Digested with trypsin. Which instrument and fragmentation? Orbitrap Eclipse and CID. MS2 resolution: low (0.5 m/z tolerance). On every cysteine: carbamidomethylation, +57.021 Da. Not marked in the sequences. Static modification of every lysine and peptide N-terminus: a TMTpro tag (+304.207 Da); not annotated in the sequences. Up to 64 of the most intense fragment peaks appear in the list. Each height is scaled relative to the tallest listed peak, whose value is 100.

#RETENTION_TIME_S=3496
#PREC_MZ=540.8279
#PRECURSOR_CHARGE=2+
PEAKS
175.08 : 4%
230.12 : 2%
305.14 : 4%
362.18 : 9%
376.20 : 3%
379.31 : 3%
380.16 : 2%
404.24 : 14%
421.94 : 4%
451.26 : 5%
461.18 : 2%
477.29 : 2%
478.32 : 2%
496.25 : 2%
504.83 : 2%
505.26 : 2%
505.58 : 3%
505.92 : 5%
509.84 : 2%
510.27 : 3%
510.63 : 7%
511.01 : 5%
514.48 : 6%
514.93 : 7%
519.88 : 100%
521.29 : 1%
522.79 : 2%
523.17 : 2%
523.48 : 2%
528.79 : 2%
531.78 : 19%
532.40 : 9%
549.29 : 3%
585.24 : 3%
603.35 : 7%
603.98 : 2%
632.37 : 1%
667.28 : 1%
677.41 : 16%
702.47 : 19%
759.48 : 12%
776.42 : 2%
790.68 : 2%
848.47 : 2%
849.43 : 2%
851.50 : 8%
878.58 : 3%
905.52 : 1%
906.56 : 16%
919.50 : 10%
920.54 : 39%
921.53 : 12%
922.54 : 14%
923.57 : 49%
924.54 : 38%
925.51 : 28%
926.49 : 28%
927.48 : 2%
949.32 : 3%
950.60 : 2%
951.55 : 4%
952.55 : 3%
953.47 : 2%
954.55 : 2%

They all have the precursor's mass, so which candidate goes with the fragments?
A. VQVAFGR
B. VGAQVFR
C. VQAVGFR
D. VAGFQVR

Option: C; peptide: VQAVGFR.

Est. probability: 99%
Peak identities: 175.08 y1 | 379.31 y3 | 549.29 y5 | 677.41 y6 | 404.24 b1 | 532.40 b2 | 603.35 b3 | 702.47 b4 | 759.48 b5 | 906.56 b6 | 305.14 y2-NH3 | 362.18 y3-NH3 | 461.18 y4-NH3 | 514.48 b2-H2O | 878.58 a6 | 531.78 parent-H2O²⁺